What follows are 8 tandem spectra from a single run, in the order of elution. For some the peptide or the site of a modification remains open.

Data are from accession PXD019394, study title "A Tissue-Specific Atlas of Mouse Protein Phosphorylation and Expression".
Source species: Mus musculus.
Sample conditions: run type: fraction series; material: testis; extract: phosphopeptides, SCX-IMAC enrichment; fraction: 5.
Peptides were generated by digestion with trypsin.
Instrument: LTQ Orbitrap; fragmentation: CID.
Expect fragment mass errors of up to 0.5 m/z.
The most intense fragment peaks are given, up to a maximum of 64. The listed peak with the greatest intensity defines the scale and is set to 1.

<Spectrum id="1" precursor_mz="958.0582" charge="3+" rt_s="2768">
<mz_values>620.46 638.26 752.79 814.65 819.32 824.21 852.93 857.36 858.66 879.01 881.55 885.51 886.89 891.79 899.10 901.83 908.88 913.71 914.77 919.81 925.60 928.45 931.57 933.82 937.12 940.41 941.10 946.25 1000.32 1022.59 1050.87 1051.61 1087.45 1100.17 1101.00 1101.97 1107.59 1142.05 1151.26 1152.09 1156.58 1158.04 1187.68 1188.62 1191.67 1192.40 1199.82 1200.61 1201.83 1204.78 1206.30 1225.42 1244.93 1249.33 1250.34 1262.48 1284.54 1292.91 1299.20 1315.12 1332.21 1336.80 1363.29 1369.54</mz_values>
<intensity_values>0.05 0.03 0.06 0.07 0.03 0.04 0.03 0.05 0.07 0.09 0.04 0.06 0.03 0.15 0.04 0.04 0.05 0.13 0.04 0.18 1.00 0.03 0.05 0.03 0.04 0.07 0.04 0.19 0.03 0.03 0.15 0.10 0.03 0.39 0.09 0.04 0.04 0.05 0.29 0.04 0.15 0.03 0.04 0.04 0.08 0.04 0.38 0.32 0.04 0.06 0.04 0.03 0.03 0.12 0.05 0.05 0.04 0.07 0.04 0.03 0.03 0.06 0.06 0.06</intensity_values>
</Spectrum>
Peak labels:
| m/z | ion |
|---|---|
| 819.32 | y7 |
| 1000.32 | y8 +T(+79.97) |
| 1369.54 | y11 +S(+79.97)SD |
| 1100.17 | y18++ |
| 1156.58 | y19++ +L |
| 1199.82 | y20++ +S |
| 891.79 | y23+++ +SSV |
| 1050.87 | y18-H3PO4++ |
| 1107.59 | y19-H3PO4++ |
| 1151.26 | y20-H3PO4++ |
| 1249.33 | b23-H3PO4++ or y21++ |
| 925.60 | precursor-H3PO4+++ |
Peptide call: LSSSVSLGNNHEYDS(+79.97)SDT(+79.97)DEIIAMK - 35% / LSSSVSLGNNHEYDSS(+79.97)DT(+79.97)DEIIAMK - 30% / LSSSVSLGNNHEYDS(+79.97)S(+79.97)DTDEIIAMK - 20% / LSSSVSLGNNHEY(+79.97)DSSDT(+79.97)DEIIAMK - 5%
Protein's organism: Mus musculus
Precursor neutral mass: 2871.153 Da

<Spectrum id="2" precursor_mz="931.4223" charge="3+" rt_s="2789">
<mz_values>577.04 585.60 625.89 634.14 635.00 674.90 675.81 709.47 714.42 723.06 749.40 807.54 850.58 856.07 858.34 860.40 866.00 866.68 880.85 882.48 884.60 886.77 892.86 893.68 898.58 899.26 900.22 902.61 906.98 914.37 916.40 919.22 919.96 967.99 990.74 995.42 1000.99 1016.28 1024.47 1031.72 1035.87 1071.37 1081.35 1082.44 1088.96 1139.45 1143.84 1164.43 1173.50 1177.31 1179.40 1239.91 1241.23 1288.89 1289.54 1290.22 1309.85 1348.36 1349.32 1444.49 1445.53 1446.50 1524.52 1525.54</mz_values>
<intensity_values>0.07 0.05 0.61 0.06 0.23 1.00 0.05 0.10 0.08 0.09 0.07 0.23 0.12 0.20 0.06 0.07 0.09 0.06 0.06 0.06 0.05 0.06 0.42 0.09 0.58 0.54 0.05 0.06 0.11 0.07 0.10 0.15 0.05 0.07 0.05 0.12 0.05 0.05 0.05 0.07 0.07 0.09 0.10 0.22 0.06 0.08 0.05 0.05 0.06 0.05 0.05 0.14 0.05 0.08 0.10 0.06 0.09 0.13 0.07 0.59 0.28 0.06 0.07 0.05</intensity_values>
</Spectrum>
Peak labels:
| m/z | ion |
|---|---|
| 749.40 | y6 |
| 916.40 | y7 +S(+79.97) |
| 1348.36 | y11 |
| 674.90 | y11++ |
| 807.54 | y14++ +PPA |
| 856.07 | y15++ +P |
| 967.99 | y17++ +HS |
| 1024.47 | y18++ +L |
| 1081.35 | y19++ +L |
| 1289.54 | y23++ |
| 858.34 | b8 |
| 995.42 | b9 +H |
| 1082.44 | b10 +S |
| 1444.49 | b14 |
| 723.06 | b14++ |
| 1071.37 | b20++ |
| 1309.85 | b24++ |
| 634.14 | y5-H2O |
| 625.89 | y11-H3PO4++ |
| 850.58 | y16-H3PO4++ |
| 1239.91 | y23-H3PO4++ |
| 898.58 | precursor-H3PO4+++ |
| 1349.32 | y11 isotope |
| 1445.53 | b14 isotope |
Peptide call: SQSTLDLLHSPPPAPPS(+79.97)AS(+79.97)PQDAYR - 90%
Formula: C115H180N32O45P2
Precursor neutral mass: 2791.245 Da
Residues the ladder does not order: S1-Q2, S3-D6, P12-A14, P15-A18, Q21-Y24

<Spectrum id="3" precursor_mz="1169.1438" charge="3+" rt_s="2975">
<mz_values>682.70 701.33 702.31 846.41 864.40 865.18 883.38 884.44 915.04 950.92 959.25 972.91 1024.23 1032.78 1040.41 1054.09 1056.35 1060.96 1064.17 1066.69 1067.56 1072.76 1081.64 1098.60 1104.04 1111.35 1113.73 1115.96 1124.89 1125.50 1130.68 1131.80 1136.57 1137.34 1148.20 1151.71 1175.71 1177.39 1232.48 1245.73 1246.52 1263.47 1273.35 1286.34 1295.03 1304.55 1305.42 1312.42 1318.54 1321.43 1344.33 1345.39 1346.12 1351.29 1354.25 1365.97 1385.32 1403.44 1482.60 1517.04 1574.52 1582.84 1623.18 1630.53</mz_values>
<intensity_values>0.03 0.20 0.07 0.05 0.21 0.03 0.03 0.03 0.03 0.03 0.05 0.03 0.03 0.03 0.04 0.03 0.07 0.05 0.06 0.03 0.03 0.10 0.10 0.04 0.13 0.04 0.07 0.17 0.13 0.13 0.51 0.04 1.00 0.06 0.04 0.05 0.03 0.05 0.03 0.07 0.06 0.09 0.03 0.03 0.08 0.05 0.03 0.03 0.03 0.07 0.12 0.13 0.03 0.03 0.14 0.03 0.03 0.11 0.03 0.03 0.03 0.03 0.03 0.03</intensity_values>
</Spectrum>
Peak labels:
| m/z | ion |
|---|---|
| 701.33 | y6 |
| 864.40 | y7 +Y |
| 1177.39 | y10 +PSE |
| 1344.33 | y11 +S(+79.97) |
| 1295.03 | y22++ |
| 1081.64 | b19++ |
| 1403.44 | b24++ |
| 846.41 | y7-H2O |
| 1263.47 | b11-NH3 |
| 1115.96 | b20-H3PO4++ |
| 1354.25 | b24-H3PO4++ |
| 1072.76 | b19-H2O++ or b19-NH3++ |
| 1136.57 | precursor-H3PO4+++ |
| 702.31 | y6 isotope |
Peptide call: NLNNSNLFS(+79.97)PVNHDSEDLAS(+79.97)PSEYPENGER - 80% / NLNNS(+79.97)NLFSPVNHDSEDLAS(+79.97)PSEYPENGER - 5%
Protein's organism: Mus musculus
Precursor neutral mass: 3504.410 Da

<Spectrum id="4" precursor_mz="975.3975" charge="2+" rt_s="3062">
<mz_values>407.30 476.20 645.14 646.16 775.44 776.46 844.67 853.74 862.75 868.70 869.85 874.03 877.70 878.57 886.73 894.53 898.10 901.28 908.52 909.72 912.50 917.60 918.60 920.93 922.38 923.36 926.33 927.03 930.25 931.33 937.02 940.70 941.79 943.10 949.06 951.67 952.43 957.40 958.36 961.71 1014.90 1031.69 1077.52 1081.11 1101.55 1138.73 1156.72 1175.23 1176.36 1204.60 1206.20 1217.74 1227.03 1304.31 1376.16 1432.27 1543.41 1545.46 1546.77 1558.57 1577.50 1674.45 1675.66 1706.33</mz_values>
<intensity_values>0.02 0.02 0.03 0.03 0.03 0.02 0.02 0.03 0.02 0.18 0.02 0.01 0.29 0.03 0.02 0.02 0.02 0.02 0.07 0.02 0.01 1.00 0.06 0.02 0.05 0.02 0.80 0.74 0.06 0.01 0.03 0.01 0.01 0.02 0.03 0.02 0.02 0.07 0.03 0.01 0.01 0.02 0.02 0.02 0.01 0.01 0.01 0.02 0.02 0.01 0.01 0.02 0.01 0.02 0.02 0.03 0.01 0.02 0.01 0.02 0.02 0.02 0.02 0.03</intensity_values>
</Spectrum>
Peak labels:
| m/z | ion |
|---|---|
| 646.16 | y5 |
| 775.44 | y6 +E |
| 922.38 | y7 +F |
| 645.14 | y10++ +SS(+79.97)L |
| 1706.33 | y13 +YS(+79.97)S |
| 1175.23 | b9 |
| 1432.27 | b11 +EQ |
| 1674.45 | b13 +LE |
| 844.67 | y13-H2O++ |
| 476.20 | b4-H3PO4 |
| 930.25 | b8-H3PO4 |
| 926.33 | precursor-H3PO4++ |
| 923.36 | y7 isotope |
| 931.33 | b8-H3PO4 isotope |
| 1176.36 | b9 isotope |
Peptide call: SRYS(+79.97)SSS(+79.97)LFEQLEEK - 30% / SRYS(+79.97)SS(+79.97)SLFEQLEEK - 15% / SRYSS(+79.97)SS(+79.97)LFEQLEEK - 15% / SRYSSS(+79.97)S(+79.97)LFEQLEEK - 10%
Precursor neutral mass: 1948.780 Da

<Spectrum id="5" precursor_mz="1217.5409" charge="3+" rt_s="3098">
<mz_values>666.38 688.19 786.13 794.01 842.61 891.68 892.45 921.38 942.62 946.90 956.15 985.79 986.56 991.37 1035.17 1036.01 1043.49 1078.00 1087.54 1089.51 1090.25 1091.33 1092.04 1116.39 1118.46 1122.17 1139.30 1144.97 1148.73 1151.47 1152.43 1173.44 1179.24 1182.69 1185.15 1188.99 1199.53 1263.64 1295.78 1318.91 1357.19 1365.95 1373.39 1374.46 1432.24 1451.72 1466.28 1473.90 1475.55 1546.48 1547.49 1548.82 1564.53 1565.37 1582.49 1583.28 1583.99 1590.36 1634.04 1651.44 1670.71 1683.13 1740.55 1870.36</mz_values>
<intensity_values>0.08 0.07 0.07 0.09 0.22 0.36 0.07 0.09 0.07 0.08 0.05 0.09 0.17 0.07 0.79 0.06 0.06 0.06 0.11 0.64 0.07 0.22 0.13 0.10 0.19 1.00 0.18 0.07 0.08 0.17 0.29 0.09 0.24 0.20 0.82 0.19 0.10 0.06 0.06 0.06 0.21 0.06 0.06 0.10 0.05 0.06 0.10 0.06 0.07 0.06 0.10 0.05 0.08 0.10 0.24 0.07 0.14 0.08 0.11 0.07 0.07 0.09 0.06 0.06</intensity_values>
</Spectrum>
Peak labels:
| m/z | ion |
|---|---|
| 666.38 | y6 |
| 1373.39 | y11 |
| 891.68 | y15++ |
| 956.15 | y16++ +E |
| 991.37 | y17++ +A |
| 1035.17 | y18++ +S |
| 1091.33 | y19++ +I |
| 1634.04 | y30++ |
| 1122.17 | y31+++ +P |
| 1090.25 | b22++ |
| 1374.46 | y12-H3PO4 |
| 794.01 | y14-H3PO4++ |
| 942.62 | y17-H3PO4++ |
| 1432.24 | y25-H2O++ |
| 1451.72 | b15-H2O |
| 1087.54 | a12 |
| 1089.51 | y30+++ or y31-H3PO4+++ |
| 1185.15 | precursor-H3PO4+++ |
Peptide call: EASPPGGSSEESQLLISAEPIVVS(+79.97)S(+79.97)DEEGPVEHK - 90%
Formula: C148H238N38O65P2
Protein's organism: Mus musculus
Precursor neutral mass: 3649.601 Da
Residues the ladder does not order: E1-S3, P5-L15, P20-V22, S24-E28, G29-K34

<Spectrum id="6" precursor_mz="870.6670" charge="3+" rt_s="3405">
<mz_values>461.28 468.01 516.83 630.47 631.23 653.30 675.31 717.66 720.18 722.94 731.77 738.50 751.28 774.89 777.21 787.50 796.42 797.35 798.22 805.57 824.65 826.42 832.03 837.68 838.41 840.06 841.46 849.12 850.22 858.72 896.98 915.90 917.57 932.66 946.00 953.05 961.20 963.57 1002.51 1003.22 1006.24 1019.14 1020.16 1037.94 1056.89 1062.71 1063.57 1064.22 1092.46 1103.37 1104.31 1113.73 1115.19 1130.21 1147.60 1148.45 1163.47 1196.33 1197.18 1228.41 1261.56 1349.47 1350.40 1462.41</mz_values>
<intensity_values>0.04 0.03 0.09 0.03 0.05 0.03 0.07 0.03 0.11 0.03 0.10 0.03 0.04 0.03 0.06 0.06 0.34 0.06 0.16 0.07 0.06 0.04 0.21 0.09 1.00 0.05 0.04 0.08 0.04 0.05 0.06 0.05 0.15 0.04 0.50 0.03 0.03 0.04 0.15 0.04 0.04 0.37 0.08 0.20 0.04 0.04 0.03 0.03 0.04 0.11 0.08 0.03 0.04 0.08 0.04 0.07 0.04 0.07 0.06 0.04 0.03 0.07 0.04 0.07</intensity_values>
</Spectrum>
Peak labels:
| m/z | ion |
|---|---|
| 849.12 | y6 |
| 1019.14 | y8 +GL |
| 917.57 | y15++ |
| 946.00 | y16++ +G |
| 1002.51 | y17++ +I |
| 1037.94 | y18++ +A |
| 1103.37 | y19++ +M |
| 1196.33 | y20++ +W |
| 798.22 | y20+++ |
| 720.18 | b6 |
| 777.21 | b7 +G |
| 1349.47 | b12 |
| 675.31 | b12++ |
| 1462.41 | b13 +I |
| 731.77 | b13++ |
| 796.42 | b14++ +E |
| 832.03 | y6-NH3 |
| 1130.21 | y9-H2O |
| 915.90 | b17-H3PO4++ |
| 1056.89 | b19-H3PO4++ |
| 838.41 | precursor-H3PO4+++ |
| 850.22 | y6 isotope |
| 1020.16 | y8 isotope |
| 1350.40 | b12 isotope |
Peptide call: AFWMAIGGDRDEIEGLS(+79.97)S(+79.97)DDEH - 99%
Formula: C104H154N28O45P2S
Protein's organism: Mus musculus
Precursor neutral mass: 2608.979 Da
Residues the ladder does not order: A1-F2, G8-E12, G15-L16, S17-H22

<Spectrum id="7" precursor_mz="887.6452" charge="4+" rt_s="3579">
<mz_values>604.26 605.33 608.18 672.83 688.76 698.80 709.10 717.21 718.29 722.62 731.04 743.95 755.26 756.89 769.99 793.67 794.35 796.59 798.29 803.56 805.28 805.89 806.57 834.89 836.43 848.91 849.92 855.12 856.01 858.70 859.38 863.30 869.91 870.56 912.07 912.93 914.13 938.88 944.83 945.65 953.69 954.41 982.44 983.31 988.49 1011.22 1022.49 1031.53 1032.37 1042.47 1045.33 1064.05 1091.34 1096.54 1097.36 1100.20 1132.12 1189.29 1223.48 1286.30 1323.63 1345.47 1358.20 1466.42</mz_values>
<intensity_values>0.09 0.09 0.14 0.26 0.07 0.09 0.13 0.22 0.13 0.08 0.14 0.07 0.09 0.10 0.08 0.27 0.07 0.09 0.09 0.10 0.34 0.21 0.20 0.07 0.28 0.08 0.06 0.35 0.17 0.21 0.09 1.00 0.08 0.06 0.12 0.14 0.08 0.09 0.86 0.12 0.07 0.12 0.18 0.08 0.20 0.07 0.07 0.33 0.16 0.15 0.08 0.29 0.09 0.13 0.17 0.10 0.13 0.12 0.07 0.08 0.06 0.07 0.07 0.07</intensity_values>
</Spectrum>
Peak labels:
| m/z | ion |
|---|---|
| 805.28 | y13++ |
| 855.12 | y14++ +V |
| 1031.53 | y17++ +GT(+79.97)D |
| 731.04 | y18+++ +E |
| 1189.29 | y20++ +DA |
| 944.83 | y24+++ |
| 604.26 | b5 |
| 717.21 | b6 +L |
| 1042.47 | b9 +PDL |
| 1345.47 | b23++ |
| 1022.49 | y17-H2O++ |
| 954.41 | y8-NH3 or y16-H3PO4++ |
| 982.44 | y17-H3PO4++ or y25+++ |
| 863.30 | precursor-H3PO4++++ |
| 718.29 | b6 isotope |
Peptide call: LFIDDLPDLEDAEGT(+79.97)DVS(+79.97)VEDQIKETDIPR - 75% / LFIDDLPDLEDAEGT(+79.97)DVSVEDQIKET(+79.97)DIPR - 10%
Protein's organism: Mus musculus
Precursor neutral mass: 3546.552 Da

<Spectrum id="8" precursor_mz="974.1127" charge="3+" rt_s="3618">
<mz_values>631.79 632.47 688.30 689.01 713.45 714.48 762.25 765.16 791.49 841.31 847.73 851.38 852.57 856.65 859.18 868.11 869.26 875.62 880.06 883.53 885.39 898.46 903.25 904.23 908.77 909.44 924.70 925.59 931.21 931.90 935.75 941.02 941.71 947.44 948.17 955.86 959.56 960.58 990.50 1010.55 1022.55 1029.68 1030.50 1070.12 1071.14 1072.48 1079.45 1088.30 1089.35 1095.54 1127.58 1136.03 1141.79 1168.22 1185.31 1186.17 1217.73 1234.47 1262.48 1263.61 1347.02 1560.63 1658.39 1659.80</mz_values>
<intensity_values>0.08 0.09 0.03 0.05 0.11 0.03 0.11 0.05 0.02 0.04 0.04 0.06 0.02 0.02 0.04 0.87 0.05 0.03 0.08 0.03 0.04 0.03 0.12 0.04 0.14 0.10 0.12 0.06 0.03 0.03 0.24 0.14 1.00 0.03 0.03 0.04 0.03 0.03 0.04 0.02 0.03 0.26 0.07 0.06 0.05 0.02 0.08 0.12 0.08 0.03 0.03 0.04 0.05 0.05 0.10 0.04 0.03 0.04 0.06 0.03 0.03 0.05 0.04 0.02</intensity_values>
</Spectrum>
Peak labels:
| m/z | ion |
|---|---|
| 851.38 | y8 |
| 631.79 | y12++ |
| 688.30 | y13++ +L |
| 762.25 | y14++ +F |
| 868.11 | y16++ +PD |
| 924.70 | y17++ +L |
| 1029.68 | y19++ +PL |
| 1141.79 | y21++ +GS(+79.97) |
| 1185.31 | y22++ +S |
| 765.16 | b8-H3PO4 |
| 1088.30 | b11-H3PO4 |
| 1560.63 | b15-H3PO4 |
| 941.71 | precursor-H3PO4+++ |
| 852.57 | y8 isotope |
| 1089.35 | b11-H3PO4 isotope |
Peptide call: S(+79.97)PASESGS(+79.97)PLLPDFLPAENGGFLSSKR - 60% / SPAS(+79.97)ESGS(+79.97)PLLPDFLPAENGGFLSSKR - 15% / S(+79.97)PASES(+79.97)GSPLLPDFLPAENGGFLSSKR - 10%
Protein's organism: Mus musculus
Precursor neutral mass: 2919.316 Da